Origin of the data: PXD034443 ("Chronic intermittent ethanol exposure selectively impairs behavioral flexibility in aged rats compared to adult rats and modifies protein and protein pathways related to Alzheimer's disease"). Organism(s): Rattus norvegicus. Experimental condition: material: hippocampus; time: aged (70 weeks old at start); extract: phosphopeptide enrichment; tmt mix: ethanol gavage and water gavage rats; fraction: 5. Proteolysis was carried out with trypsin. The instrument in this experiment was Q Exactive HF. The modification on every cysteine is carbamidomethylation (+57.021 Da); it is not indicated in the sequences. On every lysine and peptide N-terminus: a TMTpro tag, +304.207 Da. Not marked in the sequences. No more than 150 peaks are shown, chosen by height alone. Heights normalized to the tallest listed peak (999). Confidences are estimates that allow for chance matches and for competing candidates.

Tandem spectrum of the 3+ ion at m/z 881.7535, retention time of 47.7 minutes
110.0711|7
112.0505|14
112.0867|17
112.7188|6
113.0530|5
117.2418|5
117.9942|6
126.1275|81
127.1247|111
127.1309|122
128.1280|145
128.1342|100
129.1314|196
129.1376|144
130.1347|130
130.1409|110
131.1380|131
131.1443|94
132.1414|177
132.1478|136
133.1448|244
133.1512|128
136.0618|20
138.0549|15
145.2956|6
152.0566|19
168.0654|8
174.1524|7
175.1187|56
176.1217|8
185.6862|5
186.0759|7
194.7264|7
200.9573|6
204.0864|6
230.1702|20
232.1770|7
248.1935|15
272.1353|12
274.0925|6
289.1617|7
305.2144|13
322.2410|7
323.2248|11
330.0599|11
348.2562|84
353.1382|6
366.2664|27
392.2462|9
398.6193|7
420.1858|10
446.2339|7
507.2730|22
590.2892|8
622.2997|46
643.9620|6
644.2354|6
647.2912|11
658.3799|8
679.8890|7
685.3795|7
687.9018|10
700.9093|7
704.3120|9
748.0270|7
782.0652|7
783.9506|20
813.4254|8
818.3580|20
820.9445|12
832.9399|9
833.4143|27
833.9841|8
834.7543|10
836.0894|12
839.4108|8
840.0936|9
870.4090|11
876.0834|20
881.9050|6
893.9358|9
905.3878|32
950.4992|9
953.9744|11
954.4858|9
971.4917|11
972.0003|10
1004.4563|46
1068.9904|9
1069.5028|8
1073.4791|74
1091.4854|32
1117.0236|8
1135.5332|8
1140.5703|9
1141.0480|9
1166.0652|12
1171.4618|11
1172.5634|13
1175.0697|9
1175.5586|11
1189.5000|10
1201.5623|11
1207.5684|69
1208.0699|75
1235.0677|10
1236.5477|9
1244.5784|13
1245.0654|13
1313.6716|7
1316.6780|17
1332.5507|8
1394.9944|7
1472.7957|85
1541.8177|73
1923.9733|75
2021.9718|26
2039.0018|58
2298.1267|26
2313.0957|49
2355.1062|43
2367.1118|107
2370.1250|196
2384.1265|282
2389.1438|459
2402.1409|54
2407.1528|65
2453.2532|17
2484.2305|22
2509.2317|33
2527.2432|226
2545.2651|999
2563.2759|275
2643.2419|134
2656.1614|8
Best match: SDDFKRDS[+79.9663]VSGGGPCTNR
P(correct): 99%
Next best: none
Modified residues: phosphorylation on S8 | Theoretical neutral mass: 2642.2405 Da | Explained intensity: 44% | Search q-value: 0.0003 | Protein: Glutamate receptor ionotropic, NMDA 2B (Grin2b, Q00960) | Residues whose order the peaks leave open: F4-D7, P14-T16
Fragment ions: 112.09 Imm-R-17, 126.13 reporter ion, 127.12 reporter ion, 127.13 reporter ion, 128.13 reporter ion, 128.13 reporter ion, 129.13 reporter ion, 129.14 reporter ion, 130.13 reporter ion, 130.14 reporter ion, 131.14 reporter ion, 131.14 reporter ion, 132.14 reporter ion, 132.15 reporter ion, 133.14 reporter ion, 133.15 reporter ion, 175.12 y1, 176.12 y1 isotope, 272.14 y2-17, 289.16 y2, 305.21 cleaved tag, 392.25 b1, 507.27 b2, 622.30 b3, 647.29 y5, 704.31 y6, 818.36 y8, 820.94 b9-98^2, 876.08 precursor-17^3, 905.39 y9, 1004.46 y10, 1068.99 y16^2, 1073.48 y11-98, 1171.46 y11, 1235.07 b17^2, 1472.80 b7, 1541.82 b8-98, 1923.97 y15-98, 2039.00 y16-98, 2355.11 b16, 2643.24 precursor